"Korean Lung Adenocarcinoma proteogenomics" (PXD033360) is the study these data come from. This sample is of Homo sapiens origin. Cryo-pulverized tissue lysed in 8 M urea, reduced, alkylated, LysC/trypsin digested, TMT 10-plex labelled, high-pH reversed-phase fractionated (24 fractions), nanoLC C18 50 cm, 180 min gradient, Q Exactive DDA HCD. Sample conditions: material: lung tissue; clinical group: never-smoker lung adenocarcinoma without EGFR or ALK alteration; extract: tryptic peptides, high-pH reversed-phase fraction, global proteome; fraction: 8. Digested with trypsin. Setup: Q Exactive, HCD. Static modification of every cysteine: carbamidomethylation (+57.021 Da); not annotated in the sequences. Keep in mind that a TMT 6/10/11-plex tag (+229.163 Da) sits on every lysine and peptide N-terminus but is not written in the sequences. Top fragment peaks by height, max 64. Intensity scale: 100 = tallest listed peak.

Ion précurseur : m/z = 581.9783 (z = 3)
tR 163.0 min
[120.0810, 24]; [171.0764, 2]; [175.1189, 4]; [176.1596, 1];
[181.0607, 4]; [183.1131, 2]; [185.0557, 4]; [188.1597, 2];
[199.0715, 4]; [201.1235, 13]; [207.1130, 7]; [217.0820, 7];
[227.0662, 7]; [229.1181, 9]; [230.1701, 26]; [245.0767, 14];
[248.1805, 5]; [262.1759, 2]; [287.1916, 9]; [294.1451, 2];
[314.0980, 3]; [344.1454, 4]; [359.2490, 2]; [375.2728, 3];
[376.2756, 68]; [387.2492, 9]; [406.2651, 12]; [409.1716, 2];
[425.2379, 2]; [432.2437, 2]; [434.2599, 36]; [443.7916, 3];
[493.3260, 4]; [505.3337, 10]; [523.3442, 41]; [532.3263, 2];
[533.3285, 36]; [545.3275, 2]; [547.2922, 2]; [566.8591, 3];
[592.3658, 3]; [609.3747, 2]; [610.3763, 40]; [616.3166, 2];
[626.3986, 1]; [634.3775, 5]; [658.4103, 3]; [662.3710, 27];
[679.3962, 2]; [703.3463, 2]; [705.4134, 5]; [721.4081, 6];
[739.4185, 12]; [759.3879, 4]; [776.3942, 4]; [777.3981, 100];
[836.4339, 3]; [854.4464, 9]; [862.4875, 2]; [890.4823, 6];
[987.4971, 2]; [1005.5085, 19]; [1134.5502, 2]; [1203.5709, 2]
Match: GFVEDLDESFK - very high, 99%
Formula: C74[13C]8H124N14[15N]2O25 | Intensity explained: 86% | Cleavages seen: 10 of 10 | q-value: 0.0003 | Source protein: Protein disulfide-isomerase TMX3 (TMX3, Q96JJ7) | Position in protein: 26-36 | Taxon: Homo sapiens | Residues whose order the peaks leave open: none
Assigned peaks:
777.3981 b5
376.2756 y1
523.3442 y2
610.3763 y3
533.3285 b3
434.2599 b2
662.3710 b4
230.1701 cleaved tag
120.0810 F immonium
1005.5085 b7
245.0767 int ED
201.1235 int VE-28
739.4185 y4
406.2651 a2
505.3337 a3
854.4464 y5
229.1181 int VE
287.1916 b1
217.0820 int ES
227.0662 int ED-18
721.4081 y4-18
890.4823 b6
634.3775 a4
759.3879 b5-18
199.0715 int ES-18
344.1454 int VED
836.4339 y5-18
592.3658 y3-18
1203.5709 b9-18
1134.5502 b8
262.1759 y2^2+
862.4875 a6
987.4971 b7-18
359.2490 y1-17